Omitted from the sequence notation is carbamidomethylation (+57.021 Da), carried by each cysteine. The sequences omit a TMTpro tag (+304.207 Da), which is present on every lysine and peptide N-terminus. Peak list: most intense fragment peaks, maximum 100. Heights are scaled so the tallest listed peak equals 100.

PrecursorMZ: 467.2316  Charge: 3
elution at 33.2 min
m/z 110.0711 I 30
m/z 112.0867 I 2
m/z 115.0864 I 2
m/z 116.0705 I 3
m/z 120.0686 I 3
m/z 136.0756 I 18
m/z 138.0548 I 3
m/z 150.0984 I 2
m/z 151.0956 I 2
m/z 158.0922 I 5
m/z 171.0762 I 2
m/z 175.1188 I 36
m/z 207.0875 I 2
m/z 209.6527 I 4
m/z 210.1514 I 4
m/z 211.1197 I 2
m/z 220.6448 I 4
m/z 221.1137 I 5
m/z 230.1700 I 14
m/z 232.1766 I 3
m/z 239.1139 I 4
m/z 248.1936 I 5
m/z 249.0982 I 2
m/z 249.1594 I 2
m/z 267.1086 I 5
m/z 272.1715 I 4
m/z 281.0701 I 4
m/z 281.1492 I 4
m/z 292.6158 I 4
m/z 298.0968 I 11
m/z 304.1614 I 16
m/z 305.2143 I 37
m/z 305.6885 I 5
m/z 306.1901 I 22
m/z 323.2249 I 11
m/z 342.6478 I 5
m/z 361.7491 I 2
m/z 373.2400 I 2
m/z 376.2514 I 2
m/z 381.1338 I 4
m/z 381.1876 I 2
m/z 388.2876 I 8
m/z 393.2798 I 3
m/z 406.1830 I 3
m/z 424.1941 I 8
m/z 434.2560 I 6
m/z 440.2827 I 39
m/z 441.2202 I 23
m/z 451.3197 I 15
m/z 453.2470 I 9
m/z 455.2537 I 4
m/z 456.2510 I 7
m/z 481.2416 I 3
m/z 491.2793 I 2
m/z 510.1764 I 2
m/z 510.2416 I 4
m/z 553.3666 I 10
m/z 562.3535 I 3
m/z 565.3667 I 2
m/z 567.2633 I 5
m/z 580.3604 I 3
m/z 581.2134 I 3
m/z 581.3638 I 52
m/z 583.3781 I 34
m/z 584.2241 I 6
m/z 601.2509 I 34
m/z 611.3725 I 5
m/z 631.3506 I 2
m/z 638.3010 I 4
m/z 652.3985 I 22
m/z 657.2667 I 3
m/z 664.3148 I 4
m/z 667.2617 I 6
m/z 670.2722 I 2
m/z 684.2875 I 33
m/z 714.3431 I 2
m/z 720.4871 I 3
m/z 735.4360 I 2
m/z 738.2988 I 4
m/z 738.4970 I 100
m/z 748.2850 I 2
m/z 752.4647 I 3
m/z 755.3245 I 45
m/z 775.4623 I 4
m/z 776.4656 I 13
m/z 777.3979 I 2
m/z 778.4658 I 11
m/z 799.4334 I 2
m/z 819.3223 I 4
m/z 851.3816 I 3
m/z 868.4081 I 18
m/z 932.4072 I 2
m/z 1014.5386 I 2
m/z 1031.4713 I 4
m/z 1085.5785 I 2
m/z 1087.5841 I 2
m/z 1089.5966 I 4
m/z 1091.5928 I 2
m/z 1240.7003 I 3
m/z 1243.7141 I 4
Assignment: YIAM(ox)CHER (0.99)
Molecular formula: C53[13C]7H95N15[15N]2O17S2
Mass error: +1.5 ppm
Bonds covered: 7 of 7
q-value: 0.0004
Species: Mus musculus
Measured neutral mass: 1398.673 Da
What each peak is:
y1: 175.1188
y2: 304.1614
y3: 441.2202
y3^2: 221.1137
y4: 601.2509
y5: 748.2850
y6: 819.3223
y7: 932.4072
b2: 581.3638
b3: 652.3985
b4: 799.4334
y1-17: 158.0922
y3-17: 424.1941
y4-17: 584.2241
y4-17^2: 292.6158
y5-64: 684.2875
y6-64: 755.3245
y7-64: 868.4081
b4-64: 735.4360
a1: 440.2827
a2: 553.3666
immonium H: 110.0711
immonium R-17: 112.0867
immonium Y: 136.0756
intact tag: 305.2143

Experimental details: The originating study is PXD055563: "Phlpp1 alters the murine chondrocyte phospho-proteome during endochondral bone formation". Species: Mus musculus. Conditions of this sample: material: chondrocytes; extract: total protein (unenriched); fraction: 01. Enzymatic digestion was performed using trypsin. The mass spectrometer used for acquisition was Orbitrap Fusion Lumos.